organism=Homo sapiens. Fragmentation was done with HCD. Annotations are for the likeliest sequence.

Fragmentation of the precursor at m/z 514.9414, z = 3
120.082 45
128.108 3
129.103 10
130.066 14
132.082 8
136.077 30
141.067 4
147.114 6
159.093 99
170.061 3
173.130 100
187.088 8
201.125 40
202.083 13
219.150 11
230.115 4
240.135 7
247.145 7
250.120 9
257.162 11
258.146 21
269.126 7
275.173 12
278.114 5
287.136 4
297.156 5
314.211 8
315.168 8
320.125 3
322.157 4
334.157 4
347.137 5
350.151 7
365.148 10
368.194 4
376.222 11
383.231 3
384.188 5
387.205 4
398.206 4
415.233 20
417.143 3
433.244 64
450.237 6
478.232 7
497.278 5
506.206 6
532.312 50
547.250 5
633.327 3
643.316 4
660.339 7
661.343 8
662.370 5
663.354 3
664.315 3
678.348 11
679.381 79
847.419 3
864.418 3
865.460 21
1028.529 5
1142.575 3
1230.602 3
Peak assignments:
147.114 → y1+
275.173 → y2+
376.222 → y3+
433.244 → y4+
532.312 → y5+
679.381 → y6+
865.460 → y7+
1028.529 → y8+
1142.575 → y9+
201.125 → b2+
314.211 → b3+
678.348 → b6+
129.103 → y1-H2O+
257.162 → y2-H2O+
258.146 → y2-NH3+
415.233 → y4-H2O+
383.231 → b4-H2O+
497.278 → b5-H2O+
660.339 → b6-H2O+
173.130 → a2+
202.083 → internal SN
219.150 → internal FV-CO
230.115 → internal TQ
247.145 → internal FV
250.120 → internal NY-CO
269.126 → internal GTQ-H2O
278.114 → internal NY
287.136 → internal GTQ
297.156 → internal LSN-H2O
315.168 → internal LSN
322.157 → internal YW-CO
334.157 → internal WF
347.137 → internal SNY-H2O
350.151 → internal YW
365.148 → internal SNY
478.232 → internal LSNY
120.082 → imm F
136.077 → imm Y
159.093 → imm W
Top hit: SLLSNYWFVGTQK 99%
Formula: C73H107N17O20; Bonds covered: 11 of 12; Source protein: Germ cell-specific gene 1 protein (GSG1, Q2KHT4); Location: 32-44; Protein's organism: Homo sapiens